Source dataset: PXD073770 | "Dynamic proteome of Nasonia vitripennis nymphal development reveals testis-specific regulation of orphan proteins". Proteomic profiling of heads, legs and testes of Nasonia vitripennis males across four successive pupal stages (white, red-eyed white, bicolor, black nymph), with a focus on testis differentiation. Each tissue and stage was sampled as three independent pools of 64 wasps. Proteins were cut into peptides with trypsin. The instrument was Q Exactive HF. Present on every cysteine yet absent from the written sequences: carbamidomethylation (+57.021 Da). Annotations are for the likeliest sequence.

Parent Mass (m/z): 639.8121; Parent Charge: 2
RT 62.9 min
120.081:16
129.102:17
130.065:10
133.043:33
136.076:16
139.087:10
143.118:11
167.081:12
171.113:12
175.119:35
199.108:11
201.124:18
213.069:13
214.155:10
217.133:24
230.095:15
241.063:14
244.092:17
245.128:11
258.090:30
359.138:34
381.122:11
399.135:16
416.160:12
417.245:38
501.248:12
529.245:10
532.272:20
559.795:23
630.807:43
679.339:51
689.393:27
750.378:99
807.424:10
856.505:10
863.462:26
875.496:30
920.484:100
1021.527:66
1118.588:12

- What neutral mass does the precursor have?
  The m/z less the proton mass (1.00728), all multiplied by 2, is 1277.610 Da.

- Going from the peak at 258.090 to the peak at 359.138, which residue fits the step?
  The gap equals 101.048 and corresponds to threonine (T), which has a residue mass of 101.048.

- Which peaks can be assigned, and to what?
  y1 = 175.119; y3 = 417.245; y4 = 532.272; y5 = 679.339; y6 = 750.378; y7 = 863.462; y8 = 920.484; y9 = 1021.527; y10 = 1118.588; y10++ = 559.795; b2 = 258.090; b3 = 359.138; b4 = 416.160; b5 = 529.245; a1 = 133.043; a2 = 230.095; a5 = 501.248; precursor-H2O++ = 630.807; internal GL-CO = 143.118; internal GL = 171.113; internal PT = 199.108; F immonium = 120.081

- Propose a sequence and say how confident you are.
  CPTGLAFDIER [99%]

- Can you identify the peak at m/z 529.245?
  That's b5 at m/z 529.245, in other words the first 5 residues (CPTGL), charge 1+.